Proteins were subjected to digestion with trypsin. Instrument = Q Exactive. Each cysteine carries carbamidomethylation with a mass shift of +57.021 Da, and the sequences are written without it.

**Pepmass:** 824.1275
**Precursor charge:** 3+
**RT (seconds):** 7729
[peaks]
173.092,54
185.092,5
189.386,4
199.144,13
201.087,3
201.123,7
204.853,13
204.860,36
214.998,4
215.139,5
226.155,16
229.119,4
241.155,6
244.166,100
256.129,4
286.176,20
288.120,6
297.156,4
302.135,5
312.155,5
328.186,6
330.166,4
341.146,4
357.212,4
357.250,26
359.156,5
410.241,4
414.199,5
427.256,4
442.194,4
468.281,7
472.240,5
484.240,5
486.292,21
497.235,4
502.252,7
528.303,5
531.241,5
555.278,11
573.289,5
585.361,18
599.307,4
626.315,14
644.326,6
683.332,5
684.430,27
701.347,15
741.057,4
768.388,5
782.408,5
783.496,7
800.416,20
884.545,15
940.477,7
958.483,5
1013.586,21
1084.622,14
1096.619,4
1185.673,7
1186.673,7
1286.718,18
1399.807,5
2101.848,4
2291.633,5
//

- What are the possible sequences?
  {"TAITDAAGVASLLTTAETVVVEIPK": "99%"}

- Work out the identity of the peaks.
  173.092 (b2), 199.144 (int. VV), 201.087 (int. AE), 201.123 (int. SL), 215.139 (int. IT), 226.155 (y2-H2O), 229.119 (int. VE), 244.166 (y2), 286.176 (b3), 288.120 (int. TDA), 302.135 (int. TAE), 312.155 (int. ITD-H2O), 328.186 (int. VVE), 330.166 (int. ITD), 357.250 (y3), 359.156 (int. TDAA), 427.256 (int. VVVE), 468.281 (y4-H2O), 484.240 (b5-H2O), 486.292 (y4), 502.252 (b5), 555.278 (b6-H2O), 573.289 (b6), 585.361 (y5), 626.315 (b7-H2O), 644.326 (b7), 683.332 (b8-H2O), 684.430 (y6), 701.347 (b8), 782.408 (b9-H2O), 783.496 (y7), 800.416 (b9), 884.545 (y8), 940.477 (b11-H2O), 958.483 (b11), 1013.586 (y9), 1084.622 (y10), 1185.673 (y11), 1186.673 (y11 isotope), 1286.718 (y12), 1399.807 (y13)

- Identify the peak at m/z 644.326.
  The signal at m/z 644.326 corresponds to b7, namely the first 7 residues (TAITDAA), charge 1+.

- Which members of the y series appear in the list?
  y2, y3, y4, y5, y6, y7, y8, y9, y10, y11, y12 and y13.

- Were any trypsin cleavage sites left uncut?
  No missed cleavages.

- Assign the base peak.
  m/z 244.166, ion y2, the last 2 residues (PK), charge 1+.